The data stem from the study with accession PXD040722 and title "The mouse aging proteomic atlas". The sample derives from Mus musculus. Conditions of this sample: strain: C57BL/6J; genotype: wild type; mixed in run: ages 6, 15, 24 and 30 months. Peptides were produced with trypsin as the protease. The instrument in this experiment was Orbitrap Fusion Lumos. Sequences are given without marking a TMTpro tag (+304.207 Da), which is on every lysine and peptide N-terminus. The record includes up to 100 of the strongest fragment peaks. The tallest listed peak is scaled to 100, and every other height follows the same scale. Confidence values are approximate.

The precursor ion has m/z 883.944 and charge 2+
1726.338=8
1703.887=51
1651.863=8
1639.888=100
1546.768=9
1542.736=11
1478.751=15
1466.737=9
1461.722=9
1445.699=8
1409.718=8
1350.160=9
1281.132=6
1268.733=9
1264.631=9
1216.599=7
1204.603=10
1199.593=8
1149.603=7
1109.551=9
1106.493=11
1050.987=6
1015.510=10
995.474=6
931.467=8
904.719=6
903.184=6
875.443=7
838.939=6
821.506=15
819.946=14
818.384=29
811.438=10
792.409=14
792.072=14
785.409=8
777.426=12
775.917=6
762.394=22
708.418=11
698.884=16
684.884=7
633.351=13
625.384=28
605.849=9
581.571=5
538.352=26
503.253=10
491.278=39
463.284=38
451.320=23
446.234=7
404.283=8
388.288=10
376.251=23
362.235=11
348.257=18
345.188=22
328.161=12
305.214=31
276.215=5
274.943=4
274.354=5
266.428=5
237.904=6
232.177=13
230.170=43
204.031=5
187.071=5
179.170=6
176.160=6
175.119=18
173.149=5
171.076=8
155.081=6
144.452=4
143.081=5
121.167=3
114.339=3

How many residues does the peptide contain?
Number of residues: 10.

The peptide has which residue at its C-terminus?
K, that is, lysine.

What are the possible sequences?
ADM(+15.99)EDLM(+15.99)SSK
Assignment confidence: 99%

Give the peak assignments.
b2 = 491.278; a2 = 463.284; tag ion = 305.214; b5-CH4SO = 818.384; y3 = 625.384; y2 = 538.352; b1 = 376.251; y1 = 451.320; a1 = 348.257; y5-CH4SO = 821.506; y4-CH4SO = 708.418; b6-CH4SO = 931.467; b6 = 995.474

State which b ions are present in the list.
b1, b2 and b6.

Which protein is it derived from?
Myosin-10 (Myh10, Q61879), residues 1511 to 1520.

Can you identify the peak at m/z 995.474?
The annotation at m/z 995.474 is b6, which stands for the first 6 residues (ADMEDL), charge 1+.

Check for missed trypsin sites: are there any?
It has none.